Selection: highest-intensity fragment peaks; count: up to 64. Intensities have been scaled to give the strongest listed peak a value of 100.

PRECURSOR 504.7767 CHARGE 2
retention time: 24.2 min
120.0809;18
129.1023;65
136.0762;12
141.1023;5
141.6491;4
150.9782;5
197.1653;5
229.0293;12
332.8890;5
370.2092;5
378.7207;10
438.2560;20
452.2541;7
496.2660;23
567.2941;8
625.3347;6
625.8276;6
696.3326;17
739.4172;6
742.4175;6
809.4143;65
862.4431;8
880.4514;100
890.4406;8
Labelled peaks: y5 = 567.2941, y6 = 696.3326, y7 = 809.4143, y8 = 880.4514, b7 2+ = 378.7207, b8 2+ = 452.2541, y8-H2O = 862.4431, b7-NH3 = 739.4172, b7-NH3 2+ = 370.2092, precursor-NH3 2+ = 496.2660, immonium F = 120.0809
Match: KALERASFS (0.99)
Modifications: none | Monoisotopic mass: 1007.5400 Da | Mass error: -1.1 ppm | Bond coverage: 6 of 8 | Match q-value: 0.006 | Source protein: Thiol S-methyltransferase TMT1A (TMT1A, Q9H8H3) | Protein's organism: Homo sapiens | Precursor neutral mass: 1007.539 Da | Order not fixed by the main ion series: R5-S7

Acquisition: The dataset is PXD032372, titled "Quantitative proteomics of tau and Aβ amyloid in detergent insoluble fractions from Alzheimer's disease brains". Derived from Homo sapiens. Conditions of this sample: material: frontal cortex; clinical group: Alzheimer's disease. Peptides were generated by digestion with Lys-N. Spectra were recorded on Orbitrap Eclipse using HCD fragmentation.